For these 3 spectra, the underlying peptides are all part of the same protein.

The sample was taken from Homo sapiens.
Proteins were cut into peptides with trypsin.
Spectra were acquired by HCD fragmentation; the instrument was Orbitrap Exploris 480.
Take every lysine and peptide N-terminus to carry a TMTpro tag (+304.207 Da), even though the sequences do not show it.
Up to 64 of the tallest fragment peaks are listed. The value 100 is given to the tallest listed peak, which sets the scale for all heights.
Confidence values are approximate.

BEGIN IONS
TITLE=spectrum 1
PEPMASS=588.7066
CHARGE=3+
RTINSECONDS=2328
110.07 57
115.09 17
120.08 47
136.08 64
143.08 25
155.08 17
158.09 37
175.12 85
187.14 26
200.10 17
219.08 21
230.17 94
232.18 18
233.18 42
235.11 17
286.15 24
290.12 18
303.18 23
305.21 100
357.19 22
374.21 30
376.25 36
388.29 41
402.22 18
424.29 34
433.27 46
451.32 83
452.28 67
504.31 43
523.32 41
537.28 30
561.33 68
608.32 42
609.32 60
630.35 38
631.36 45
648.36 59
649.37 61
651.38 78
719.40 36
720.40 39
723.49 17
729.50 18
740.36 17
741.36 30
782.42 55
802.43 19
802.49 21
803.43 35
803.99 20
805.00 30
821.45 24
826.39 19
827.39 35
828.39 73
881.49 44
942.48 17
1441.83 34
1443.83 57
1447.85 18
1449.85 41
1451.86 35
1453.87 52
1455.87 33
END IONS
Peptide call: FAQMVKK 0.99
Peak annotations:
imm F	120.08
intact tag	305.21
a1	424.29
y1	451.32
b1	452.28
b2	523.32
b3	651.38
b4	782.42
b5	881.49

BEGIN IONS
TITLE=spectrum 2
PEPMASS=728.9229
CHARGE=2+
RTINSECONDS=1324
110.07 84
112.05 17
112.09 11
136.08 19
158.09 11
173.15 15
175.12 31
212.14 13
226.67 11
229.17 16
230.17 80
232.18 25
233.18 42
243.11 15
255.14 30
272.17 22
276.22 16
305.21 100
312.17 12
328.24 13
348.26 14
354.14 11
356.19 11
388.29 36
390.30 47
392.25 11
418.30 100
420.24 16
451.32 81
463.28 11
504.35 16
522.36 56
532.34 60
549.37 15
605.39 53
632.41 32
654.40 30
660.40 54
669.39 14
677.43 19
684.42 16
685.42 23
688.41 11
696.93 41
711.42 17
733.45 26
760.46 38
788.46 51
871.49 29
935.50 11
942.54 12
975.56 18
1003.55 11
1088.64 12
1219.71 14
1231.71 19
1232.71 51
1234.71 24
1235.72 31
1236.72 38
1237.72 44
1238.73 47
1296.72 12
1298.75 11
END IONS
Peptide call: LNQQM(+15.99)AK 0.99
Peak annotations:
intact tag	305.21
a1	390.30
b1	418.30
y1	451.32
a2	504.35
y2	522.36
b2	532.34
y3-CH4SO	605.39
a3	632.41
b3	660.40
y3	669.39
p-CH4SO^2	696.93
y4-CH4SO	733.45
a4	760.46
b4	788.46
b5-CH4SO	871.49
b5	935.50
b6-CH4SO	942.54
y6-CH4SO	975.56

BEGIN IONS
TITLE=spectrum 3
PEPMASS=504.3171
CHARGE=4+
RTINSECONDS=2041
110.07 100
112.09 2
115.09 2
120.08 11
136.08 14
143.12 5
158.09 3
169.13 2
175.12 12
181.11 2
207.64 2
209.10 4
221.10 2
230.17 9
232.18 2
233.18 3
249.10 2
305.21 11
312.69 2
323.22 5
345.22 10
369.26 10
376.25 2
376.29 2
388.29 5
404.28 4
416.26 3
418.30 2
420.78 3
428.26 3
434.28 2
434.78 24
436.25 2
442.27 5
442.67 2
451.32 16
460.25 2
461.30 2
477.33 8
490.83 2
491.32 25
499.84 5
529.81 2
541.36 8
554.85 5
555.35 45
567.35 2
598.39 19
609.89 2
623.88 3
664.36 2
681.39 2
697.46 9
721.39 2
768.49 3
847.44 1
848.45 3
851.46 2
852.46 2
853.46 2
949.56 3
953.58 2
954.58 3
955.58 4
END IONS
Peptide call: KMIQHAVFK 0.99
Peak annotations:
imm H	110.07
imm F	120.08
internal-HA-CO	181.11
internal-HA	209.10
intact tag	305.21
b1^2	369.26
b5^3	416.26
b2^2	434.78
y1	451.32
b3^2	491.32
b4^2	555.35
y2	598.39
b5^2	623.88
y3	697.46
y4	768.49

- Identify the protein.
  Signal recognition particle subunit SRP54 (SRP54, P61011).

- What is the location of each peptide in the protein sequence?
  KMIQHAVFK (73-81), FAQMVKK (427-433), LNQQMAK (458-464).

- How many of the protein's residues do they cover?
  Sequence coverage: 23/504 residues, 5%.